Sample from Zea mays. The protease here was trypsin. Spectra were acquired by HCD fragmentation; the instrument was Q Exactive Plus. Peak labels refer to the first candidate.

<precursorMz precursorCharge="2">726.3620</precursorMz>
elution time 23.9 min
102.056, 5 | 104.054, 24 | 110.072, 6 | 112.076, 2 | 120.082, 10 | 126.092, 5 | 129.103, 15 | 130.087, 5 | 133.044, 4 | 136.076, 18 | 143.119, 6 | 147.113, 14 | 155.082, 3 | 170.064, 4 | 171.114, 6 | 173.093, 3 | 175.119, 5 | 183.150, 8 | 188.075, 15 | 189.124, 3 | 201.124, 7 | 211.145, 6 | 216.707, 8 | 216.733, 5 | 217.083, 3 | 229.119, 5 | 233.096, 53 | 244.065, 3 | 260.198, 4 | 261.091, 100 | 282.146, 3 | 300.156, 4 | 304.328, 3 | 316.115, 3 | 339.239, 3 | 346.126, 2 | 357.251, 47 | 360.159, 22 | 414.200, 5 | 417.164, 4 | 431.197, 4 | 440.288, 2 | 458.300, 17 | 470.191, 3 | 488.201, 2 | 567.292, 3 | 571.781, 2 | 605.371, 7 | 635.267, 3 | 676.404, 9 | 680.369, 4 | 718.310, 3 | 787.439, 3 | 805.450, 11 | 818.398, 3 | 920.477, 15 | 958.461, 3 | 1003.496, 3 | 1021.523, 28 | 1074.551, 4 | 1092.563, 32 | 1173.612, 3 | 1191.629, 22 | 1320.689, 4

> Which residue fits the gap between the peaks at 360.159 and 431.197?
Here the gap is 71.038, a match for alanine (A) with its residue mass of 71.037.

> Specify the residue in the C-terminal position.
Lysine (K)

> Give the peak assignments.
147.113 [y1], 260.198 [y2], 357.251 [y3], 458.300 [y4], 605.371 [y5], 676.404 [y6], 805.450 [y7], 920.477 [y8], 1021.523 [y9], 1092.563 [y10], 1191.629 [y11], 261.091 [b2], 360.159 [b3], 431.197 [b4], 129.103 [y1-H2O], 130.087 [y1-NH3], 339.239 [y3-H2O], 440.288 [y4-H2O], 787.439 [y7-H2O], 1074.551 [y10-H2O], 1173.612 [y11-H2O], 233.096 [a2], 143.119 [int. VA-CO], 155.082 [int. AT-H2O], 171.114 [int. VA], 173.093 [int. AT], 183.150 [int. PI-CO], 201.124 [int. EV-CO], 211.145 [int. PI], 217.083 [int. TD], 229.119 [int. EV], 282.146 [int. EVA-H2O], 300.156 [int. EVA], 316.115 [int. DEA], 346.126 [int. TDE], 417.164 [int. ATDE], 102.056 [Imm-E], 104.054 [Imm-M], 120.082 [Imm-F]

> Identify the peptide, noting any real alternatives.
* MEVATDEAFTPIK [firm]